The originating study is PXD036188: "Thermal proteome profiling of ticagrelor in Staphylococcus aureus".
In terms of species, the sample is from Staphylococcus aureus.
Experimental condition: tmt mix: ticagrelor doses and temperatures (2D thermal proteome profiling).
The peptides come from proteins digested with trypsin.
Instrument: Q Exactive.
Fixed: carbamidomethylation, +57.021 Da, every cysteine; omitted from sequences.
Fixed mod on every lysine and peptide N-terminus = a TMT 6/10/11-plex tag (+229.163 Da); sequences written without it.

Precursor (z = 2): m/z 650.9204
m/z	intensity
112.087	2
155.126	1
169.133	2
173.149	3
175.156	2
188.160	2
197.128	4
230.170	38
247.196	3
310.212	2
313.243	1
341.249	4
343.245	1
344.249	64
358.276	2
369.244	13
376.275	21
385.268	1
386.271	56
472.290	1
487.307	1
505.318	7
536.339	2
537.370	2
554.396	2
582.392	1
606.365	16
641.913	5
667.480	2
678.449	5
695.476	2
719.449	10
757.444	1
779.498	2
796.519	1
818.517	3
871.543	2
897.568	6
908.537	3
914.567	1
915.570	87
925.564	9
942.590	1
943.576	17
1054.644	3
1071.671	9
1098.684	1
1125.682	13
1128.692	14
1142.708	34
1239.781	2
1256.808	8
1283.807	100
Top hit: RPVITEK
Chance of being right: 99%
Other candidates: nothing close
Modified residues: only the fixed ones
Elemental formula: C53[13C]8H107N13[15N]2O15
Explained intensity: 47%
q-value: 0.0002
Organism: Staphylococcus aureus
Neutral mass: 1299.826 Da
Order not shown by the fragments: none
What each peak is: 915.570 -> y6, 386.271 -> b1, 230.170 -> tag ion, 376.275 -> y1, 606.365 -> y3, 719.449 -> y4, 925.564 -> b6, 505.318 -> y2, 897.568 -> a6, 678.449 -> b4-NH3, 641.913 -> p-H2O^2, 818.517 -> y5, 908.537 -> b6-NH3, 112.087 -> imm. R-NH3, 695.476 -> b4, 667.480 -> a4, 358.276 -> a1, 779.498 -> b5-NH3, 310.212 -> PVI internal, 554.396 -> a3, 582.392 -> b3, 796.519 -> b5, 487.307 -> y2-H2O